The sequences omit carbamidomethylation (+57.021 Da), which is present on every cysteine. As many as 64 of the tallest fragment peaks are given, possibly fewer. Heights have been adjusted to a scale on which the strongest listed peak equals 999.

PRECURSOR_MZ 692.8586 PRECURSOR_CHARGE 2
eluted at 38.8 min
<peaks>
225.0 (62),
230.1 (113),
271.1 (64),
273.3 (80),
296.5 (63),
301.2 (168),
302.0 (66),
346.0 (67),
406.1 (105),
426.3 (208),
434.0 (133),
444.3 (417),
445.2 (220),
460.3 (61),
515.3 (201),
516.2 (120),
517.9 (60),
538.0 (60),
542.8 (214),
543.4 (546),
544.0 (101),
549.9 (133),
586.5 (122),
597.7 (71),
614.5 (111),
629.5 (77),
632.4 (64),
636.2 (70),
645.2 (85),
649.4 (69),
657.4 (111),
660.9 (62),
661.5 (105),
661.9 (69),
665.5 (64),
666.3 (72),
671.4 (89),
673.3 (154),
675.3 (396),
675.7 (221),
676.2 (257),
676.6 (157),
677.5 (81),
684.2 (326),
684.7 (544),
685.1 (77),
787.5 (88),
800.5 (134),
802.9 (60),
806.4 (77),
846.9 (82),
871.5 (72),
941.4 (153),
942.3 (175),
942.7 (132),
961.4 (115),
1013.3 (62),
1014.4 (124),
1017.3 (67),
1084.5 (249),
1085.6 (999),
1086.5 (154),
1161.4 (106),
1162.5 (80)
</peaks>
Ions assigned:
230.1 b3
301.2 b4
426.3 y4-H2O
444.3 y4
515.3 y5
542.8 y12 2+
586.5 y6
649.4 y15 2+
673.3 y7
684.2 prec-H2O 2+
684.7 prec-NH3 2+
941.4 b12
1084.5 y12
Candidate sequences:
#1 SAAAPSGGLSAAPTAR: 0.90
PTMs: none
Calculated mass: 1383.7106 Da
Precursor mass error: -5.8 ppm
Share of listed intensity explained: 30%
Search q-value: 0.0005
Protein: Uncharacterized protein (AB1Y20_019321, A0AB34JTZ9)
Protein positions: 213-228
Observed mass: 1383.703 Da
Residues the ladder does not order: P5-L9, P13-R16

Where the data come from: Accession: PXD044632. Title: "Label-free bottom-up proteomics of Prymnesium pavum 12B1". Species: Prymnesium parvum. Recorded for this sample: strain: 12B1; material: lyophilized cell pellet; extract: tryptic peptides (urea/SDS lysate). Proteolysis: trypsin. Tandem mass spectra were obtained on Orbitrap Fusion by means of CID fragmentation. Low-resolution MS/MS; allow 0.5 m/z on fragment masses.